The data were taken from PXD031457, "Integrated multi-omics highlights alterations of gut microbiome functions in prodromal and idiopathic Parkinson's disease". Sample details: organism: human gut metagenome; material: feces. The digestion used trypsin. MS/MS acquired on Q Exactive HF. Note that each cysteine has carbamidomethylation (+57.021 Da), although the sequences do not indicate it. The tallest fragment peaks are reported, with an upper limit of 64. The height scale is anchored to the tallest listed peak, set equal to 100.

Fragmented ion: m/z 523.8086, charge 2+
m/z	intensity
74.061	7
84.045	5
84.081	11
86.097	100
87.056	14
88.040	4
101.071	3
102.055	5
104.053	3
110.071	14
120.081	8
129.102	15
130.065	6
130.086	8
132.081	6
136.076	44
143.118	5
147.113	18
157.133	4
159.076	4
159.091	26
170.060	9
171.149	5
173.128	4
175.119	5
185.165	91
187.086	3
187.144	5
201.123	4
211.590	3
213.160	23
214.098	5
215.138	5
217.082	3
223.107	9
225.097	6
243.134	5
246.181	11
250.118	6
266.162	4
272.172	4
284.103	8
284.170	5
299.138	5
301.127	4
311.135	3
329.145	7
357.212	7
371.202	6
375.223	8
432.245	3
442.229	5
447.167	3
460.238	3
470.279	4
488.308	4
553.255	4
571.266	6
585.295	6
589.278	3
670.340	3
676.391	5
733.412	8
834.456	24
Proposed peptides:
1) LVTGSTIEVK, 99%
Modified residues: none | Chemical formula: C46H83N11O16 | Calculated mass: 1045.6019 Da | Error: +0.7 ppm | Matched intensity: 58% | Bonds covered: 7 of 9 | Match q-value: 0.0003 | Order not fixed by the main ion series: L1-V2, S5-T6
Identified fragments:
74.061	7	imm(T)
84.045	5	imm(E-H2O)
84.081	11	imm(K-NH3)
86.097	100	imm(L/I)
87.056	14	unassigned
88.040	4	unassigned
101.071	3	unassigned
102.055	5	imm(E)
104.053	3	unassigned
110.071	14	unassigned
120.081	8	unassigned
129.102	15	y1-H2O
130.065	6	unassigned
130.086	8	y1-NH3
132.081	6	unassigned
136.076	44	unassigned
143.118	5	unassigned
147.113	18	y1
157.133	4	unassigned
159.076	4	int. TG
159.091	26	unassigned
170.060	9	unassigned
171.149	5	unassigned
173.128	4	int. VT-CO
175.119	5	unassigned
185.165	91	a2
187.086	3	unassigned
187.144	5	int. TI-CO
201.123	4	int. VT
211.590	3	unassigned
213.160	23	b2
214.098	5	unassigned
215.138	5	int. TI
217.082	3	unassigned
223.107	9	unassigned
225.097	6	unassigned
243.134	5	int. IE
246.181	11	y2
250.118	6	unassigned
266.162	4	unassigned
272.172	4	unassigned
284.103	8	unassigned
284.170	5	unassigned
299.138	5	unassigned
301.127	4	unassigned
311.135	3	unassigned
329.145	7	unassigned
357.212	7	y3-H2O
371.202	6	unassigned
375.223	8	y3
432.245	3	unassigned
442.229	5	unassigned
447.167	3	unassigned
460.238	3	unassigned
470.279	4	unassigned
488.308	4	y4
553.255	4	unassigned
571.266	6	unassigned
585.295	6	unassigned
589.278	3	unassigned
670.340	3	unassigned
676.391	5	y6
733.412	8	y7
834.456	24	y8